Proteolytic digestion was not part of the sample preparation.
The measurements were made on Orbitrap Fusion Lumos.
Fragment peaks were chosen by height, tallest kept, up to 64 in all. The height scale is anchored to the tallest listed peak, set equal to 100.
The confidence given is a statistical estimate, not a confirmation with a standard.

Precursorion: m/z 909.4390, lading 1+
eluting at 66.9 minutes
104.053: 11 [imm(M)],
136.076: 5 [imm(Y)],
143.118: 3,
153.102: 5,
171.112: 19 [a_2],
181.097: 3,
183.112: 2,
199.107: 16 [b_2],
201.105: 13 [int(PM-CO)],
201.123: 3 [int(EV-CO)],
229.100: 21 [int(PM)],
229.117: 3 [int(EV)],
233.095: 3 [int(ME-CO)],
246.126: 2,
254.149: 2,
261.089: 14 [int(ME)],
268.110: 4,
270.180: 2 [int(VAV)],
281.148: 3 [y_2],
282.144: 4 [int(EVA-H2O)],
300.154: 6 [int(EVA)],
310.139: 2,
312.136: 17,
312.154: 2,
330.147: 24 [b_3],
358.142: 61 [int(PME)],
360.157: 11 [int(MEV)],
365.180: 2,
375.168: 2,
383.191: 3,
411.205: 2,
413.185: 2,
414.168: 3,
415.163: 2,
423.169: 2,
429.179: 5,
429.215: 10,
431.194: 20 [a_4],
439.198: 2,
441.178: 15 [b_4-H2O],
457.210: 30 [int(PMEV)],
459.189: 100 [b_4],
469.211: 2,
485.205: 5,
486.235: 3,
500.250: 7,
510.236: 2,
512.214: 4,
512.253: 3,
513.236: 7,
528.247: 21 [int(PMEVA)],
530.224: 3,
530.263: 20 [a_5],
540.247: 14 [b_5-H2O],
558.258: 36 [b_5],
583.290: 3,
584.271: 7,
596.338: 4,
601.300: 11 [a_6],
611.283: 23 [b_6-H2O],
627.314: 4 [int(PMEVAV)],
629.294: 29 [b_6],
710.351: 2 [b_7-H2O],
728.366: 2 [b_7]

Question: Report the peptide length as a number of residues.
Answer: 8 residues.

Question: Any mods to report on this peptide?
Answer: No, none to report.

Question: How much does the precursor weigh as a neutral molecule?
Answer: Computed: 908.432 Da. Method: (m/z − 1.00728) × 1.

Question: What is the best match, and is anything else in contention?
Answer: TPMEVAVY
Estimated confidence: almost certain, 98%
Not ruled out: n/a

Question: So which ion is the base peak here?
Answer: m/z 459.189: b_4, the first 4 residues (TPME), charge 1+.

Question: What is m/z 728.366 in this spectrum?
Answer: For m/z 728.366, the assignment is b_7: the first 7 residues (TPMEVAV), charge 1+.